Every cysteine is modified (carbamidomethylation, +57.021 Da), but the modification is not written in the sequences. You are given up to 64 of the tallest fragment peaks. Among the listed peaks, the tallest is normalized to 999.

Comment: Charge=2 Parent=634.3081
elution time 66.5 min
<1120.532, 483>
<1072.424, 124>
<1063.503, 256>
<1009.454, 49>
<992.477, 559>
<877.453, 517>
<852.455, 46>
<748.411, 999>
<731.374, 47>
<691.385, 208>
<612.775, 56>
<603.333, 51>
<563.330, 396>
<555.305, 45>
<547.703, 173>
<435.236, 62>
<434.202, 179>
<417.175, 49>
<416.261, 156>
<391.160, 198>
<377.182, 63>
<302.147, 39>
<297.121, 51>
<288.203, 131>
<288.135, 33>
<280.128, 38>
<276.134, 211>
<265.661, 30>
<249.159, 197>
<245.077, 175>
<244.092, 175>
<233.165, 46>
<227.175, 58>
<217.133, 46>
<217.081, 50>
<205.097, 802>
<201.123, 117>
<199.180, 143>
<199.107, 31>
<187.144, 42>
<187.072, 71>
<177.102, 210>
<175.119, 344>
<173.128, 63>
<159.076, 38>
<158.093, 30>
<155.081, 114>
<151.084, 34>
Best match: FGADEGQFQIR
Confidence: 99%
Calculated monoisotopic mass: 1266.5993 Da | Matched intensity: 72% | Order not shown by the fragments: none
Matched peaks:
748.411 → y6
205.097 → b2
992.477 → y8
877.453 → y7
1120.532 → y10
563.330 → y4
175.119 → y1
276.134 → b3
177.102 → a2
691.385 → y5
391.160 → b4
245.077 → internal DE
244.092 → internal GAD
416.261 → y3
288.203 → y2
187.072 → internal AD
217.081 → internal DE-CO
159.076 → internal AD-CO
158.093 → y1-NH3

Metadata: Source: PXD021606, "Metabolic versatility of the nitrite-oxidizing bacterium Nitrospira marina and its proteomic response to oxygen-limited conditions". Sample organism: Nitrospira marina Nb-295. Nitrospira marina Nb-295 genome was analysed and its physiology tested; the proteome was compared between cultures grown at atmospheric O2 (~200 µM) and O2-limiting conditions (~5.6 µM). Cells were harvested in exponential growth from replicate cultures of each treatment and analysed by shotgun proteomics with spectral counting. Experimental condition: strain: Nb-295; material: cells. Enzymatic digestion was performed using trypsin. For these measurements the instrument was Q Exactive.